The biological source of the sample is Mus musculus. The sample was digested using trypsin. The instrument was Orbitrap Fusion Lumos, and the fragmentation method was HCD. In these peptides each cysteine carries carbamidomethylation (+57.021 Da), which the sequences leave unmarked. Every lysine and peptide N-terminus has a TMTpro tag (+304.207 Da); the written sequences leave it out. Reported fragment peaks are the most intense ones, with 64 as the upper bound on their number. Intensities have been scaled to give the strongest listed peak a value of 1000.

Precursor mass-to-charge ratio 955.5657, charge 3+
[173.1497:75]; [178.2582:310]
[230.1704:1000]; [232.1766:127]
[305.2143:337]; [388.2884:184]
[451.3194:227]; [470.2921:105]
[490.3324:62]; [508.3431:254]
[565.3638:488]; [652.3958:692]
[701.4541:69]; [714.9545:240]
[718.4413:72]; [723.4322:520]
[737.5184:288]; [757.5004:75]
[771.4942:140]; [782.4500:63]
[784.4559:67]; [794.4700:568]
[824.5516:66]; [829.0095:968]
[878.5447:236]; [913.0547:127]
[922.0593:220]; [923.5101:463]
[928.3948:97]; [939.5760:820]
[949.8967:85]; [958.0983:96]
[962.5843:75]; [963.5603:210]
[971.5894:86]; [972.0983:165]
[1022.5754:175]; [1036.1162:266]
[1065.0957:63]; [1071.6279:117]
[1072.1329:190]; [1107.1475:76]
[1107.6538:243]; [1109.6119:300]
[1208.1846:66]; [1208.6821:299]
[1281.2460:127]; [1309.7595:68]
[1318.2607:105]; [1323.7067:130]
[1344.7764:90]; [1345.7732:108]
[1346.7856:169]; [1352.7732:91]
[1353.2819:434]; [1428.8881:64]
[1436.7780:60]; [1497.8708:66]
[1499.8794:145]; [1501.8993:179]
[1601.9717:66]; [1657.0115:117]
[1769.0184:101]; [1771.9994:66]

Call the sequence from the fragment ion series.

The precursor at m/z 955.5657 with charge 3+ has a neutral mass of 2863.675 Da.

y series read C-terminus first; origin at water plus a proton (19.018):
y1 451.3194: +432.3016 = K(+304.21)
y2 508.3431: +57.0237 = G
y3 565.3638: +57.0207 = G
y4 652.3958: +87.0320 = S
y5 723.4322: +71.0364 = A
y6 794.4700: +71.0378 = A
y7 923.5101: +129.0401 = E
y8 1022.5754: +99.0653 = V
y9 1109.6119: +87.0365 = S
y10 1208.6821: +99.0702 = V
y11 1323.7067: +115.0246 = D
From: last y ion; to: whole peptide (MH+); difference: 1540.98 = an unresolved gap

b series | from N-terminus | start H+ (1.007):
b1 737.5184: +736.5111 = K(+304.21) with the terminal +304.21
b2 824.5516: +87.0332 = S
b3 939.5760: +115.0244 = D
b5 1428.8881: +489.3121 = perhaps G + K(+304.21) (order unknown)
b7 1657.0115: +228.1234 = perhaps D + L/I, or E + V (order unknown)

b 1428.8881 plus y 1323.7067 differs from the neutral mass plus two protons by 113.10 = L/I

These singly charged ions give only part of the sequence: KSD[489.3121]LDVSVEAASGGK. Leu and Ile weigh the same, so both are written L.

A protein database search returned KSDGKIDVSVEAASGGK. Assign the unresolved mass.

The gap of 489.3121 is GK[TMTpro], calculated 489.324.
The whole peptide comes to 2863.676 Da, against 2863.675 measured.

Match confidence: confident, 99%
Assigned peaks:
- y1, 451.3194
- y2, 508.3431
- y3, 565.3638
- y4, 652.3958
- y5, 723.4322
- y6, 794.4700
- y7, 923.5101
- y8, 1022.5754
- y9, 1109.6119
- y10, 1208.6821
- y11, 1323.7067
- y14²⁺, 963.5603
- b1, 737.5184
- b2, 824.5516
- b3, 939.5760
- b3²⁺, 470.2921
- b5, 1428.8881
- b5²⁺, 714.9545
- b6²⁺, 771.4942
- b7, 1657.0115
- b7²⁺, 829.0095
- b8²⁺, 878.5447
- b9²⁺, 922.0593
- b10²⁺, 971.5894
- b11²⁺, 1036.1162
- b12²⁺, 1071.6279
- b13²⁺, 1107.1475
- y2-H2O, 490.3324
- b9-H2O²⁺, 913.0547
- b10-H2O²⁺, 962.5843
- prec-NH3³⁺, 949.8967
- int(DGKI), 718.4413
- intact tag, 305.2143
- b10²⁺ iso1, 972.0983
- b12²⁺ iso1, 1072.1329